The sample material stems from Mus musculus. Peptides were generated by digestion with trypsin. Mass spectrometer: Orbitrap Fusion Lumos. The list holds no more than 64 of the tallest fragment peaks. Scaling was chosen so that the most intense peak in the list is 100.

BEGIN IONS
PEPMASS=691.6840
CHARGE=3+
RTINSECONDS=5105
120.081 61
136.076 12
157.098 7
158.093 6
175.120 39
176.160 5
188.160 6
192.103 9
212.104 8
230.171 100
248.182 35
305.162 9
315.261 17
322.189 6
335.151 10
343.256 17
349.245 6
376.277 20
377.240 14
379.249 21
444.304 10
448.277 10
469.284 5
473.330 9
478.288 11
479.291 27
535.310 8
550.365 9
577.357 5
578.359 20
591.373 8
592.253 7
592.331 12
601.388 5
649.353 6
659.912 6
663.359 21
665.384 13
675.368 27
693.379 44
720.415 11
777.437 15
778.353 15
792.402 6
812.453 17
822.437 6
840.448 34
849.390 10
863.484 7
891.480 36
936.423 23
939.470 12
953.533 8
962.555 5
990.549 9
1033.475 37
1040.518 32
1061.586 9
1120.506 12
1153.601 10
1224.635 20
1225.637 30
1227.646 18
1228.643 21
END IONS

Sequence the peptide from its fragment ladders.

The precursor sits at m/z 691.6840 with charge 3+, so the neutral mass is 2072.030 Da.

y ions read from the C-terminal end; the starting point is water plus a proton (19.018):
y1 175.120: +156.102 = R
y2 335.151: +160.031 = C(+57.02)
y4 592.253: +257.102 = a gap consistent with A + W, or C(+57.02) + P, or E + Q
y6 778.353: +186.100 = a gap consistent with S + V
y7 849.390: +71.037 = A
y8 936.423: +87.033 = S
y9 1033.475: +97.052 = P
y10 1120.506: +87.031 = S
Difference between MH+ and the last y ion: 952.53 = a stretch of undetermined residues

b series, read from the N-terminus, starting from a proton (1.007):
b1 377.240: +376.233 = F with the terminal +229.16
b2 448.277: +71.037 = A
b3 535.310: +87.033 = S
b4 592.331: +57.021 = G
b5 693.379: +101.048 = T
b6 840.448: +147.069 = F
b7 953.533: +113.085 = L/I

That gives [+229.1629]-FASGTFLSPSA[186.100][257.102]C[+57.0215]R; these steps do not settle the rest. L is written for L/I.

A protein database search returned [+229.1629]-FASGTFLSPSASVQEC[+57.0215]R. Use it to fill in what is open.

186.100 = SV (calculated 186.100)
257.102 = QE (calculated 257.101)
Its calculated mass is 2072.020 Da, and the precursor gives 2072.030.

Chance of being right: 0.99
Peak annotations:
230.17	intact tag
120.08	F immonium
693.38	b5
175.12	y1
1033.48	y9
840.45	b6
675.37	b5-H2O
936.42	y8
812.45	a6
778.35	y6
377.24	b1
665.38	a5
592.33	b4
1120.51	y10
335.15	y2
448.28	b2
849.39	y7
953.53	b7
535.31	b3
592.25	y4
158.09	y1-NH3
822.44	b6-H2O
349.25	a1
Another precursor seems to contribute: [+229.1629]-ITFEGNVAFR, charge 2, m/z 691.89; its peaks: y2 322.19, b2 444.30, b3 591.37, y6 663.36, b4 720.42, b5 777.44, y7 792.40, b6 891.48, y8 939.47, b7 990.55, y9 1040.52, b8 1061.59